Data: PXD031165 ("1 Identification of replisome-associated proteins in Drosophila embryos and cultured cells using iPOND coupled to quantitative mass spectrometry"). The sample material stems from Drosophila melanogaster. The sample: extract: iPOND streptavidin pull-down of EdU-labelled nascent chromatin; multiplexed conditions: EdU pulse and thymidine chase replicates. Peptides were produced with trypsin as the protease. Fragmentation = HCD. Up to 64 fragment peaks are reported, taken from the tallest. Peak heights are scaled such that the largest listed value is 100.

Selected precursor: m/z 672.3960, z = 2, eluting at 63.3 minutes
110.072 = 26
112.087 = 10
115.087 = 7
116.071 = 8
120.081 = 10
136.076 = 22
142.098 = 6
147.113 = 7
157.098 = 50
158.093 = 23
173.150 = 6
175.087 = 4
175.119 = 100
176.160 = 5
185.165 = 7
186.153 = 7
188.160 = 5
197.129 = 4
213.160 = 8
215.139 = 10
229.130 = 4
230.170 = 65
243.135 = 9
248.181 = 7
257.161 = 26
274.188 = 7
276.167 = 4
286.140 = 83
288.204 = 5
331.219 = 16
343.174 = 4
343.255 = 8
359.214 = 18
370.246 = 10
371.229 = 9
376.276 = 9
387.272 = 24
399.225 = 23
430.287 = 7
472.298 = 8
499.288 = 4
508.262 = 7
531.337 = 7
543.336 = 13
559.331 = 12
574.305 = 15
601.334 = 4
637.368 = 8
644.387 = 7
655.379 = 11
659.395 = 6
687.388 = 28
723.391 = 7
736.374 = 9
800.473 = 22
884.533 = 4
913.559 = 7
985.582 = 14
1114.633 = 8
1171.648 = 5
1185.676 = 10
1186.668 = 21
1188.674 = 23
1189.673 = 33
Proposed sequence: [TMT6plex]-ETNLLLANAR
Est. probability: 99%
Lower-ranked matches: nothing close
Calculated monoisotopic mass: 1342.7772 Da; Precursor mass error: +0.2 ppm; Source protein: Ubiquitin carboxyl-terminal hydrolase nonstop (not, Q9VVR1); Measured neutral mass: 1342.777 Da
Peak labels:
110.072 = 26 <?>
112.087 = 10 <immonium R-NH3>
115.087 = 7 <?>
116.071 = 8 <?>
120.081 = 10 <?>
136.076 = 22 <?>
142.098 = 6 <?>
147.113 = 7 <?>
157.098 = 50 <?>
158.093 = 23 <y1-NH3>
173.150 = 6 <?>
175.087 = 4 <?>
175.119 = 100 <y1>
176.160 = 5 <?>
185.165 = 7 <?>
186.153 = 7 <?>
188.160 = 5 <?>
197.129 = 4 <?>
213.160 = 8 <?>
215.139 = 10 <?>
229.130 = 4 <y2-NH3>
230.170 = 65 <intact tag>
243.135 = 9 <?>
248.181 = 7 <?>
257.161 = 26 <?>
274.188 = 7 <?>
276.167 = 4 <?>
286.140 = 83 <?>
288.204 = 5 <?>
331.219 = 16 <a1>
343.174 = 4 <y3-NH3>
343.255 = 8 <?>
359.214 = 18 <b1>
370.246 = 10 <?>
371.229 = 9 <?>
376.276 = 9 <?>
387.272 = 24 <?>
399.225 = 23 <?>
430.287 = 7 <?>
472.298 = 8 <?>
499.288 = 4 <?>
508.262 = 7 <?>
531.337 = 7 <?>
543.336 = 13 <?>
559.331 = 12 <?>
574.305 = 15 <b3>
601.334 = 4 <?>
637.368 = 8 <?>
644.387 = 7 <?>
655.379 = 11 <?>
659.395 = 6 <a4>
687.388 = 28 <b4>
723.391 = 7 <?>
736.374 = 9 <?>
800.473 = 22 <b5>
884.533 = 4 <y8>
913.559 = 7 <b6>
985.582 = 14 <y9>
1114.633 = 8 <?>
1171.648 = 5 <?>
1185.676 = 10 <?>
1186.668 = 21 <?>
1188.674 = 23 <?>
1189.673 = 33 <?>